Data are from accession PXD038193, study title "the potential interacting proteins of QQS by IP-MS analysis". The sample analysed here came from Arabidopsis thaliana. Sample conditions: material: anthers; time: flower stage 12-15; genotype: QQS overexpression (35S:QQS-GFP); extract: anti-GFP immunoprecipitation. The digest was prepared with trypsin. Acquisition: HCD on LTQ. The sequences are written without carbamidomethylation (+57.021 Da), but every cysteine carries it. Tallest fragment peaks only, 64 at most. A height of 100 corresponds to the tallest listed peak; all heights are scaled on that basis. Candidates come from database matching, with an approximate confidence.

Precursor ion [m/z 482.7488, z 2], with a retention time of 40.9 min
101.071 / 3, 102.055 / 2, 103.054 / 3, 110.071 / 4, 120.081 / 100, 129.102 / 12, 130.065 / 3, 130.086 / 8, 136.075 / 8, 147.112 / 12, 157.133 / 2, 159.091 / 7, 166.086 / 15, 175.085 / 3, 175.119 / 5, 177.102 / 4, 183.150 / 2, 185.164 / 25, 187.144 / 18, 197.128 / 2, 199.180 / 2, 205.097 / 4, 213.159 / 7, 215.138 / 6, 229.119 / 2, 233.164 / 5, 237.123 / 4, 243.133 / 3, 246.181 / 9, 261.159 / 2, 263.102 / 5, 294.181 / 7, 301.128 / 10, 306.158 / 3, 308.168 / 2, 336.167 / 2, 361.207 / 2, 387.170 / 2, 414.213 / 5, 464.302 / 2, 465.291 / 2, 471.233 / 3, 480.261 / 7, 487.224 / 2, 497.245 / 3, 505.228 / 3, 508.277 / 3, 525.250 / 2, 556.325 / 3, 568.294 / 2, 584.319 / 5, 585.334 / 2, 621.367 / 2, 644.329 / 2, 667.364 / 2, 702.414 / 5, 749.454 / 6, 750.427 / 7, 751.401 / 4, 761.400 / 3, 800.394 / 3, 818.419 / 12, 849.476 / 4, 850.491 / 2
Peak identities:
immonium H	110.071
immonium F	120.081
immonium Y	136.075
y1	166.086
y2-NH3	263.102
b2	301.128
int HLG	308.168
b3	414.213
b4	471.233
a5	556.325
b5	584.319
Peptide matches:
#1 YHLGLTNF - 65%
Precursor neutral mass: 963.483 Da